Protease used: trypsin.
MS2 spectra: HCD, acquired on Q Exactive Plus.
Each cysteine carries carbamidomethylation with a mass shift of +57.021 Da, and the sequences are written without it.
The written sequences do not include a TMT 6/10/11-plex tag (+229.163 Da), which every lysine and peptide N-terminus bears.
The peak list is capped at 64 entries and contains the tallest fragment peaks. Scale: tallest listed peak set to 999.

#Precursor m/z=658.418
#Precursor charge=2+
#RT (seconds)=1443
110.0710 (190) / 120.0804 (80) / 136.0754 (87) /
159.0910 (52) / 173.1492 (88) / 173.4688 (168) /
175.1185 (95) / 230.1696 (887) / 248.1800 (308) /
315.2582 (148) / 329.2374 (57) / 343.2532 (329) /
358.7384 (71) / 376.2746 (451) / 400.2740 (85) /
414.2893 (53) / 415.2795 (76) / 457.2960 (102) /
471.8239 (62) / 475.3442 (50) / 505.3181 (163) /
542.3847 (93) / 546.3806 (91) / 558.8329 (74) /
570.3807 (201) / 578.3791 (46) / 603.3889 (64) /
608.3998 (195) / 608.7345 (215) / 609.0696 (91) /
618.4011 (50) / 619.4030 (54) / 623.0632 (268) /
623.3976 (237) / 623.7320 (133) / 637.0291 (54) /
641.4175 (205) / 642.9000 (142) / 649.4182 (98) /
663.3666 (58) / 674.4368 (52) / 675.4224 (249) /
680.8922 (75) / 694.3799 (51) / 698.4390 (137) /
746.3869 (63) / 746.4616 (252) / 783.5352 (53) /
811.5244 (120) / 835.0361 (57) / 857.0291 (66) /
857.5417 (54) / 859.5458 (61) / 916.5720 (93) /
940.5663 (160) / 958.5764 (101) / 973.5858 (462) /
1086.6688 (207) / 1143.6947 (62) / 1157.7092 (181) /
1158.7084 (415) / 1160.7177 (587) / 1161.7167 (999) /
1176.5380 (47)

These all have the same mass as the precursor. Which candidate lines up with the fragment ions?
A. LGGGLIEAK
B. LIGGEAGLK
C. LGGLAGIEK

LGGLAGIEK, listed as C. b and y ions that find a matching peak: 8 for A, 7 for B and 16 for C.

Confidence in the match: almost certain, 99%
Peak labels:
376.2746 y(1)
505.3181 y(2)
618.4011 y(3)
675.4224 y(4)
746.4616 y(5)
859.5458 y(6)
916.5720 y(7)
973.5858 y(8)
343.2532 b(1)
400.2740 b(2)
457.2960 b(3)
570.3807 b(4)
641.4175 b(5)
698.4390 b(6)
811.5244 b(7)
940.5663 b(8)
315.2582 a(1)
542.3847 a(4)
649.4182 precursor-H2O++
230.1696 whole tag